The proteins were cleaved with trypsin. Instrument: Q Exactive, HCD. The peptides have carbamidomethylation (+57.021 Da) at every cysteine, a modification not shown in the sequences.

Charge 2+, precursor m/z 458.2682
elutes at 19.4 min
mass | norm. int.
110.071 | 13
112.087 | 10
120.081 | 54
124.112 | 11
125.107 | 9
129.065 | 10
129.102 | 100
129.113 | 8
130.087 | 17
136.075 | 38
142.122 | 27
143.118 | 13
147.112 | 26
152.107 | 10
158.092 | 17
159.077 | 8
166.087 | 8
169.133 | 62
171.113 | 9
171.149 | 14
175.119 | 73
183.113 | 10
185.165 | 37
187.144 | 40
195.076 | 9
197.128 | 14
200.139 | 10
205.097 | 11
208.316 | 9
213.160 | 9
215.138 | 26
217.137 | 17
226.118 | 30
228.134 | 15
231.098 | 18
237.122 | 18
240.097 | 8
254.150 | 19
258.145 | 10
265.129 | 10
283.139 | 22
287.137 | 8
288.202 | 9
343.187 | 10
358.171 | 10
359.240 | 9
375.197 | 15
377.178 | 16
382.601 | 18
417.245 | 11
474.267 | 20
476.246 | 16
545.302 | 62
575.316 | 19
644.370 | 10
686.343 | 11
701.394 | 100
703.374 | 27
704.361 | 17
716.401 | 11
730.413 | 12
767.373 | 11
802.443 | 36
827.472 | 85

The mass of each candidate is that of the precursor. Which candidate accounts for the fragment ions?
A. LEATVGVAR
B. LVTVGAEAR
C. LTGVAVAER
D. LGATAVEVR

Best fit: C

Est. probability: 0.99
Interpreted peaks:
immonium R-NH3 112.087
immonium R 129.113
y1-NH3 158.092
y1 175.119
a2 187.144
b2-H2O 197.128
b2 215.138
int GVA 228.134
b3-H2O 254.150
int TGV 258.145
y2-NH3 287.137
y3-NH3 358.171
y3 375.197
y4 474.267
y5 545.302
y6 644.370
y7 701.394
y8 802.443